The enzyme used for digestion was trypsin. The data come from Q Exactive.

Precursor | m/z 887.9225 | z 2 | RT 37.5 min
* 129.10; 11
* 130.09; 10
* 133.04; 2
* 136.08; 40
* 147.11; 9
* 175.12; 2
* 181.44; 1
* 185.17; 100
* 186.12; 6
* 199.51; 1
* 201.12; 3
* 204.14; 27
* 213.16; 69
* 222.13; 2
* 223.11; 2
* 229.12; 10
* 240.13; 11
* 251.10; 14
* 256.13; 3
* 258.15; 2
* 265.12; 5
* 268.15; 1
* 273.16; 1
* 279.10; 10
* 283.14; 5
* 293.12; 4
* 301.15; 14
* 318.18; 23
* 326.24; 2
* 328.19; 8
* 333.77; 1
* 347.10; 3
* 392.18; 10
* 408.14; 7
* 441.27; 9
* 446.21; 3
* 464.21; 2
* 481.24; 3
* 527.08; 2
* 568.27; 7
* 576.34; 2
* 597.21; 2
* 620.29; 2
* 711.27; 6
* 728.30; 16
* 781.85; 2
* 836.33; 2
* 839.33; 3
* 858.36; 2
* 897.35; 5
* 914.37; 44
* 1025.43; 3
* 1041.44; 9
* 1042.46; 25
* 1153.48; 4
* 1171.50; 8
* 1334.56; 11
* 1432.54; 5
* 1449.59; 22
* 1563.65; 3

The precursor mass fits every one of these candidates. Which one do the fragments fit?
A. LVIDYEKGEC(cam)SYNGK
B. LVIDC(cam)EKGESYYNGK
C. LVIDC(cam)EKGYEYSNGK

A, that is, LVIDYEKGEC(cam)SYNGK. The b and y ions that match come to 15 for A, 10 for B and 10 for C.

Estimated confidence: secure, 99%
Explained peaks: 185.17 = a2; 213.16 = b2; 914.37 = y8; 136.08 = Imm-Y; 204.14 = y2; 1042.46 = y9; 318.18 = y3; 1449.59 = y12; 728.30 = y6; 251.10 = int SY; 301.15 = y3-NH3; 1334.56 = y11; 240.13 = int EK-H2O; 392.18 = int IDY; 229.12 = int ID; 130.09 = y1-NH3; 279.10 = int DY; 147.11 = y1; 441.27 = b4; 328.19 = int VID; 1171.50 = y10; 408.14 = int DYE; 568.27 = y5; 186.12 = y2-H2O; 711.27 = y6-NH3; 265.12 = int YE-CO; 897.35 = y8-NH3; 293.12 = int YE; 1153.48 = y10-H2O; 839.33 = y7-H2O; 1025.43 = y9-NH3; 481.24 = y4; 201.12 = int ID-CO; 347.10 = int GEC(cam); 326.24 = b3; 781.85 = y13++; 464.21 = y4-NH3; 258.15 = int EK; 133.04 = Imm-C(cam); 223.11 = int SY-CO